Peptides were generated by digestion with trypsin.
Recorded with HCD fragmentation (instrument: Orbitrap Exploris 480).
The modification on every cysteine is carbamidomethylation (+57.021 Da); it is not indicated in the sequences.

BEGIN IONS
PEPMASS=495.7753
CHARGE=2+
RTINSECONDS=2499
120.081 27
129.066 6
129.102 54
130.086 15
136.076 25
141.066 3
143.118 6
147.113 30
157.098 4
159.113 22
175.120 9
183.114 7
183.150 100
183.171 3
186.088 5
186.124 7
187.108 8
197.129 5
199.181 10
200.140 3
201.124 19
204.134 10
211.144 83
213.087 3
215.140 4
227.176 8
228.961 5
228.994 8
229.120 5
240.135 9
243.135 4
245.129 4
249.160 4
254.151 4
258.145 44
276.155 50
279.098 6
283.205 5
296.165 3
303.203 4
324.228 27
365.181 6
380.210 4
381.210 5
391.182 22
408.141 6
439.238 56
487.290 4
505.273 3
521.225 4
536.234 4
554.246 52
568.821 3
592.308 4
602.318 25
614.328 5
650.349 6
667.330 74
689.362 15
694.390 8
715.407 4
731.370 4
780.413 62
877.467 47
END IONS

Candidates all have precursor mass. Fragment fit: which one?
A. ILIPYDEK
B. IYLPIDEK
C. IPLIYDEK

C
A count of matched b and y ions gives 8 for A, 7 for B and 11 for C.

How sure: 0.90
Annotation:
a(2)+	183.15
b(2)+	211.14
y(5)+	667.33
y(6)+	780.41
y(7)++	439.24
y(1)-H2O+	129.10
y(4)+	554.25
y(2)+	276.16
y(7)+	877.47
y(2)-H2O+	258.15
y(1)+	147.11
b(3)+	324.23
immonium Y	136.08
PLIYD internal	602.32
y(3)+	391.18
y(1)-NH3+	130.09
LI-CO internal	199.18
LI internal	227.18
YD internal	279.10
YDE internal	408.14
PLIY internal	487.29
IYDE internal	521.23
y(4)-H2O+	536.23
b(6)+	715.41